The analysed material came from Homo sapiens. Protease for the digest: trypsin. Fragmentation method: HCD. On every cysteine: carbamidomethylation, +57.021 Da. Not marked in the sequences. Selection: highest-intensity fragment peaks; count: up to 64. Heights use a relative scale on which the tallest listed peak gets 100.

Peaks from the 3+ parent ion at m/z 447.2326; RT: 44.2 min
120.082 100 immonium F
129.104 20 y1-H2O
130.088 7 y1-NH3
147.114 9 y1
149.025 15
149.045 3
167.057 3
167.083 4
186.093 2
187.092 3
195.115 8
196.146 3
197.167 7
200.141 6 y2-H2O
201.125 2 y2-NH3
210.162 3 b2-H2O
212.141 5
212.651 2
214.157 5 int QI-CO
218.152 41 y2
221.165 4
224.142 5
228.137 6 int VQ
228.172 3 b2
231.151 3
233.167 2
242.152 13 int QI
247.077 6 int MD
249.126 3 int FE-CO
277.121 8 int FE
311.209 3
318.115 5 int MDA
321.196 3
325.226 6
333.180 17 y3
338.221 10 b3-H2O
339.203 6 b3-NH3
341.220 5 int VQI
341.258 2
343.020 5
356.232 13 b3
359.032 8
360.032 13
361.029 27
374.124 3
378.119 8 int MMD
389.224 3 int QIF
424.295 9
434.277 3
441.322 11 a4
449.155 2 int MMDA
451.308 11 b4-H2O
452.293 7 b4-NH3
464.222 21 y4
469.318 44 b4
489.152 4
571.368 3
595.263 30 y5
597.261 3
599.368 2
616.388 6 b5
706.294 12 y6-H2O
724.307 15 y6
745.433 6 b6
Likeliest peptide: KVQIFEMMDAK
Estimated probability: 0.99
Not ruled out: none
Mass error: +6.3 ppm
Matched intensity: 74%
Bonds covered: 9 of 10
Source protein: Serine/threonine-protein kinase Nek6 (NEK6, Q9HC98)
Position in protein: 75-85
Protein's organism: Homo sapiens